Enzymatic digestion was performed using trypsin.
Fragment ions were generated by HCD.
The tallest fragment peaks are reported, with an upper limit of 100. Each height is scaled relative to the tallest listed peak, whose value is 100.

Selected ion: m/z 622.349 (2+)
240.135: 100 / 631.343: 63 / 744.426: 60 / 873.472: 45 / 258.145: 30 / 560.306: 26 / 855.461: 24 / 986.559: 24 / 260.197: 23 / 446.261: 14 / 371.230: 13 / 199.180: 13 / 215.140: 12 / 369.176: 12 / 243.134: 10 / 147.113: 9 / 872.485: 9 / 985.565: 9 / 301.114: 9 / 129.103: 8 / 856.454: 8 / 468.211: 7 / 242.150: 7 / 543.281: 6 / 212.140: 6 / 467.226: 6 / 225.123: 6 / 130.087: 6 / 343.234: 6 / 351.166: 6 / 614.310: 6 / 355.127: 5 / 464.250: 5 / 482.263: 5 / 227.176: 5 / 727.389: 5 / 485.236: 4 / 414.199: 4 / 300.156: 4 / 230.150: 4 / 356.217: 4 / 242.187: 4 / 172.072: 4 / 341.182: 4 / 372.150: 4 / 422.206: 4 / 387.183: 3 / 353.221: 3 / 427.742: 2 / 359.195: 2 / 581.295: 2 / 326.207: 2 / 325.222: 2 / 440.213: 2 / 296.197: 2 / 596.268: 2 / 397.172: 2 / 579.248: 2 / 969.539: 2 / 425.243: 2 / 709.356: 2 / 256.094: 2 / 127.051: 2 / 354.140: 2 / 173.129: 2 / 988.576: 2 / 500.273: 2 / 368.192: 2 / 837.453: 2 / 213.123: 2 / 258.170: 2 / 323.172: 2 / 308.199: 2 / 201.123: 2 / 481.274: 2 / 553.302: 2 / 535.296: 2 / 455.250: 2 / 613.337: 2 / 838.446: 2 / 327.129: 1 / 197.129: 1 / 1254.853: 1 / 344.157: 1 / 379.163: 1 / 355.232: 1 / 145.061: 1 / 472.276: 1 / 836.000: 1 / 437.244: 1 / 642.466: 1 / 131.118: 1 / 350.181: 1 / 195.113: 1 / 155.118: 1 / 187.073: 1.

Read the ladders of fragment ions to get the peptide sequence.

Precursor at m/z 622.349 and 2+, hence neutral mass 1242.683 Da.

y series read C-terminus first; origin at water plus a proton (19.018):
y1 147.113: +128.095 = K
y2 260.197: +113.084 = L/I
y 446.261: +186.064 = a gap that may be W, or A + D, or E + G (this step gives no order)
y 560.306: +114.045 = N
y 631.343: +71.037 = A
y 744.426: +113.083 = L/I
y 873.472: +129.046 = a gap consistent with E
y 986.559: +113.087 = L/I
Last y ion to MH+: 257.13 = a gap that may be A + W, or E + K, or R + T (this step gives no order)

Take a proton (1.007) as the start and read the b series from the N-terminus:
b2 145.061: +144.054 = a gap that may be G + S (this step gives no order)
b3 258.145: +113.084 = L/I
b4 371.230: +113.085 = L/I
b5 500.273: +129.043 = a gap consistent with E
b 855.461: +355.188 = an open gap
The last b ion falls 370.22 short of MH+ minus water, which corresponds to an open gap

b 855.461 plus y 446.261 differs from the neutral mass plus two protons by 57.02 = G
b 855.461 plus y 260.197 differs from the neutral mass plus two protons by 129.04 = E

Sequence with mass gaps: (144.054 Da)LL(129.043 Da)LANGELK. Each L may be isoleucine.

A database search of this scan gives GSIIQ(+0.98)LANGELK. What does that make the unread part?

144.054 Da is GS, whose residues add up to 144.053.
129.043 Da is Q(+0.98), whose residues add up to 129.043.
Peptide mass: 1242.682 Da (calculated).

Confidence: 99%
Fragment matches: y1 = 147.11, y2 = 260.20, y4 = 446.26, y5 = 560.31, y6 = 631.34, y7 = 744.43, y8 = 873.47, y9 = 986.56, b2 = 145.06, b3 = 258.15, b4 = 371.23, b5 = 500.27, b9 = 855.46, y1-H2O = 129.10, y1-NH3 = 130.09, y2-H2O = 242.19, y5-NH3 = 543.28, y6-NH3 = 614.31, b2-H2O = 127.05, b3-H2O = 240.14, b4-H2O = 353.22, b5-H2O = 482.26, b9-H2O = 837.45, a3 = 230.15, a4 = 343.23, a5 = 472.28, NG internal = 172.07, SI-CO internal = 173.13, GE internal = 187.07, II-CO internal = 199.18, SI internal = 201.12, IQ(+0.98)-CO internal = 215.14, II internal = 227.18, IQ(+0.98) internal = 243.13, GEL internal = 300.16, NGE internal = 301.11, IIQ(+0.98) internal = 356.22, ANGE internal = 372.15, NGEL internal = 414.20